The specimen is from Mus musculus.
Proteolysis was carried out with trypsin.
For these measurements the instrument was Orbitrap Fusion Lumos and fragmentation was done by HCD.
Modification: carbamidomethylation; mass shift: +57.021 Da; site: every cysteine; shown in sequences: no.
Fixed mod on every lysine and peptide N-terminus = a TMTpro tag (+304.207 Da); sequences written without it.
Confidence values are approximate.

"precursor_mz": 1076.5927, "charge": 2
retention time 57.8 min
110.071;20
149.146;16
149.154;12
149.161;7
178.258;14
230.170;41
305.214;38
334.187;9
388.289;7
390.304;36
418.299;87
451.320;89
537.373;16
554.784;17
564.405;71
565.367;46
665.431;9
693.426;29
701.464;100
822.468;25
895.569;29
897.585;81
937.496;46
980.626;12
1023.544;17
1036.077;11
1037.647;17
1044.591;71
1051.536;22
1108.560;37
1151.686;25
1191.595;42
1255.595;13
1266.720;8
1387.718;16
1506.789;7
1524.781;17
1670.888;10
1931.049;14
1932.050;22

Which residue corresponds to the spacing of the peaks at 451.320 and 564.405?
Observed 113.085, residue mass 113.084, matched to leucine or isoleucine (L/I).

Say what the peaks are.
451.320 (y1); 564.405 (y2); 701.464 (y3); 897.585 (y5); 418.299 (b1); 565.367 (b2); 693.426 (b3); 822.468 (b4); 937.496 (b5); 1051.536 (b6); 1108.560 (b7); 1255.595 (b8); 980.626 (y6-CH4SO); 1037.647 (y7-CH4SO); 1151.686 (y8-CH4SO); 1266.720 (y9-CH4SO); 1670.888 (y12-CH4SO); 1191.595 (b8-CH4SO); 1387.718 (b10-CH4SO); 1524.781 (b11-CH4SO); 390.304 (a1); 537.373 (a2); 665.431 (a3); 1023.544 (a6); 1044.591 (precursor-CH4SO++); 334.187 (PVH internal); 110.071 (immonium H); 305.214 (intact tag)

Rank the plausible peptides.
LFQEDNGM[Oxidation]PVHLK, probability 0.99

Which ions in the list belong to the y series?
y1, y2, y3 and y5.